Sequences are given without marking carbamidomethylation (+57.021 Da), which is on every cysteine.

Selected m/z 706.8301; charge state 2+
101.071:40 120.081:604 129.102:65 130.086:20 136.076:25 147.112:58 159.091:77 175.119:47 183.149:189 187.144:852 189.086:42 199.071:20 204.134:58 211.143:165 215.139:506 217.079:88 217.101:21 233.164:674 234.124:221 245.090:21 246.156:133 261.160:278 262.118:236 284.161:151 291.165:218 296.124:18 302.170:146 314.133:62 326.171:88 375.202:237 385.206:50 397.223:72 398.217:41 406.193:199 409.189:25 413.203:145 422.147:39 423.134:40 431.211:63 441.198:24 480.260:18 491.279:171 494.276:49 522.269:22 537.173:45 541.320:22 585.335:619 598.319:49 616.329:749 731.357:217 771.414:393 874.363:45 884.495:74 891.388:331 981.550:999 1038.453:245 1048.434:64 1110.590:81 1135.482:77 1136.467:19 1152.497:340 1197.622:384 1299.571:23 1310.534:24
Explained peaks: 120.081 is F immonium, 129.102 is y1-H2O, 130.086 is y1-NH3, 147.112 is y1, 204.134 is y2, 233.164 is a2, 261.160 is b2, 291.165 is y3, 326.171 is internal DPI, 375.202 is b3, 406.193 is y4, 409.189 is internal FNF, 413.203 is internal PIDS, 422.147 is internal NFC, 423.134 is internal FCD, 441.198 is internal DPID, 494.276 is a4, 522.269 is b4, 537.173 is internal NFCD, 598.319 is y6-H2O, 616.329 is y6, 731.357 is y7, 874.363 is y8-NH3, 891.388 is y8, 1038.453 is y9, 1152.497 is y10, 1299.571 is y11
Rank 1: LFNFCDPIDSGK, confident
Modified residues: only the fixed ones
Molecular formula: C63H93N15O20S
Precursor mass error: +1.0 ppm
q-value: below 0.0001
Protein match: Serine protease K12H4.7 (A0A7M7QNF4)
Residues: 250-261
Taxon: Nasonia vitripennis
Precursor neutral mass: 1411.646 Da
Residues whose order the peaks leave open: P7-I8
Likely interfering peptide: TLSEPIWPIEAR, 2+, precursor 706.38. Ions: 175.119 is y1, 215.139 is b2, 246.156 is y2, 302.170 is b3, 431.211 is b4, 585.335 is y5, 771.414 is y6, 884.495 is y7, 981.550 is y8, 1110.590 is y9, 1197.622 is y10

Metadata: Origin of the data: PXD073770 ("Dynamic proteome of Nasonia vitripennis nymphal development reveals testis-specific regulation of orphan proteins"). The sample was prepared from Nasonia vitripennis. Proteins were digested with trypsin. Spectrometer: Q Exactive HF.